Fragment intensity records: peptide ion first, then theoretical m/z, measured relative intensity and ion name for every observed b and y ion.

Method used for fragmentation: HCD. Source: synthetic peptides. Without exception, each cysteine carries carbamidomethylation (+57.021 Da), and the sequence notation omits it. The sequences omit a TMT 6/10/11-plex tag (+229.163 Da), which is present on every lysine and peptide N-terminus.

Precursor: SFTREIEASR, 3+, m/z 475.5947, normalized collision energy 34
175.119	84	y_1
262.151	15	y_2
288.161	2	y_5(2+)
317.202	33	b_1
333.188	78	y_3
361.213	32	b_4(2+)
425.735	29	b_5(2+)
430.733	6	y_7(2+)
462.231	100	y_4
464.271	60	b_2
481.257	6	y_8(2+)
482.277	23	b_6(2+)
546.798	94	b_7(2+)
554.791	13	y_9(2+)
565.318	34	b_3
575.315	64	y_5
625.833	43	b_9(2+)

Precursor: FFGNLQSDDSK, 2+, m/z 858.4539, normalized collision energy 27
376.276	9	y_1
377.239	40	b_1
463.308	100	y_2
524.307	23	b_2
578.335	44	y_3
581.328	10	b_3
670.338	4	y_10(2+)
693.362	7	y_4
695.371	16	b_4
780.394	28	y_5
808.456	20	b_5
908.452	19	y_6
936.514	18	b_6
1021.536	10	y_7
1023.546	5	b_7
1135.579	4	y_8
1138.573	23	b_8
1192.601	18	y_9
1253.600	47	b_9
1339.669	18	y_10
1340.632	8	b_10

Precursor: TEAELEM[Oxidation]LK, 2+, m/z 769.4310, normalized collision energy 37
331.218	31	b_1
376.276	63	y_1
460.260	60	b_2
489.360	33	y_2
531.298	35	b_3
636.395	4	y_3
660.340	100	b_4
765.438	3	y_4
773.424	54	b_5
878.522	3	y_5
902.467	80	b_6
1007.564	2	y_6
1049.502	5	b_7
1078.602	3	y_7
1162.586	1	b_8